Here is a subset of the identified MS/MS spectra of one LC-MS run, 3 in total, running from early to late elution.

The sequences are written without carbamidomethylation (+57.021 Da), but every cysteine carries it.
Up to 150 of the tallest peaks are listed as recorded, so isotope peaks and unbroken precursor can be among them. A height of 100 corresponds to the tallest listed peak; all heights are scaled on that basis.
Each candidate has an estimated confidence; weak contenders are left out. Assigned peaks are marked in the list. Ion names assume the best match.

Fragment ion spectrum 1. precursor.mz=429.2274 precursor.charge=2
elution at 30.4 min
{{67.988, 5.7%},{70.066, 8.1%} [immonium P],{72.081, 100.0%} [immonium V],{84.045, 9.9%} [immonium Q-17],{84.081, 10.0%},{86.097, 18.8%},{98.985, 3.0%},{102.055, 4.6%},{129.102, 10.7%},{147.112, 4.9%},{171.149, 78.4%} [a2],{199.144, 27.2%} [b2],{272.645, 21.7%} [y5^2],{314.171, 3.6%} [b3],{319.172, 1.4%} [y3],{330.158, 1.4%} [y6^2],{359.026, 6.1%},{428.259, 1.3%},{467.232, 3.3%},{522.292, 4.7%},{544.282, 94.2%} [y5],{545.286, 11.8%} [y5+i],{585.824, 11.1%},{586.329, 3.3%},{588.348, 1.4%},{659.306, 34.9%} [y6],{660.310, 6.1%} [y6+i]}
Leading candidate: VVDPQSGR
Reliability: 90%
Competing matches: none
Molecular formula: C35H60N12O13
Monoisotopic mass: 856.4403 Da
Protein match: ATP phosphoribosyltransferase regulatory subunit (hisZ, Q88DD7)
Residues whose order the peaks leave open: P4-Q5, S6-R8

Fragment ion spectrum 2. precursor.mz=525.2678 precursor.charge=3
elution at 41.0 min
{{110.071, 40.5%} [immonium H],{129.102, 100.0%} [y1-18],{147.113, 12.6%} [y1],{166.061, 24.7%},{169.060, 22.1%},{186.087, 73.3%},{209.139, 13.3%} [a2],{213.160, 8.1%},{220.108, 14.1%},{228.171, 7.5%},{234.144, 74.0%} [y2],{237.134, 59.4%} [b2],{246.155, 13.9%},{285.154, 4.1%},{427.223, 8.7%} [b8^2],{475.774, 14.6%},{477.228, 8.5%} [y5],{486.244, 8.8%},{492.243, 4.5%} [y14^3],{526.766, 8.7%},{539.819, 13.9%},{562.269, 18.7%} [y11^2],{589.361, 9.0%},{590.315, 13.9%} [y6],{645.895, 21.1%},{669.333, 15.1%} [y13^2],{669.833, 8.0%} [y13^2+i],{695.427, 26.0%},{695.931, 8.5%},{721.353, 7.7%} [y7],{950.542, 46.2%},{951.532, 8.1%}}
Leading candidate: VHTLHAGHMIAGDSK
Reliability: 99%
Competing matches: none
Molecular formula: C67H108N22O20S
Monoisotopic mass: 1572.7831 Da
Protein match: Pseudouridine synthase (rluC, A0A140FW35)
Residues whose order the peaks leave open: T3-L4, H5-H8, A11-D13

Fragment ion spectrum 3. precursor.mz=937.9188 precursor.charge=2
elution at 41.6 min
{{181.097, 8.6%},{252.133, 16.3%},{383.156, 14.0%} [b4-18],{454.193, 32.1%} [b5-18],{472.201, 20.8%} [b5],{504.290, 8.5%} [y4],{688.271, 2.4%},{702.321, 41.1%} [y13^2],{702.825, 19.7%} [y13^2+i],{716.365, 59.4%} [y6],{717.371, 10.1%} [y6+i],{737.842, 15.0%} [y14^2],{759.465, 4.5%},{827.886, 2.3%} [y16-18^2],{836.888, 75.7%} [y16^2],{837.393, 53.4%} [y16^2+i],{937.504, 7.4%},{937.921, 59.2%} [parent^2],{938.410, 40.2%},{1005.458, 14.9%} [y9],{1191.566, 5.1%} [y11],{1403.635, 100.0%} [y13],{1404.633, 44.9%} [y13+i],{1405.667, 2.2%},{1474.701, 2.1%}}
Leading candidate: SDPTAPDSVSSDPDNKSR
Reliability: 90%
Competing matches: none
Molecular formula: C74H119N23O34
Monoisotopic mass: 1873.8290 Da
Protein match: Uncharacterized protein (PP_5643, A0A140FWJ5)
Residues whose order the peaks leave open: S1-D2, P3-T4, P6-D7, S8-V9, S10-D12, P13-D14, N15-R18

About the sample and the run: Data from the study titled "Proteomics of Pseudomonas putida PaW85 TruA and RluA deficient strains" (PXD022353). Sample: Pseudomonas putida KT2440. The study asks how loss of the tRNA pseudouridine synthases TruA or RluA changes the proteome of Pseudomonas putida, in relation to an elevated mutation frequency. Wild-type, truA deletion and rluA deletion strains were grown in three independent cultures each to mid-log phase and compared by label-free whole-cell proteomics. Experimental condition: strain: PaW85 (KT2440 isogenic); material: whole cells; genotype: truA deletion; medium: M9 glucose + casamino acids; time: mid-log phase. Proteolysis: trypsin. Note that the instrument was LTQ Orbitrap XL.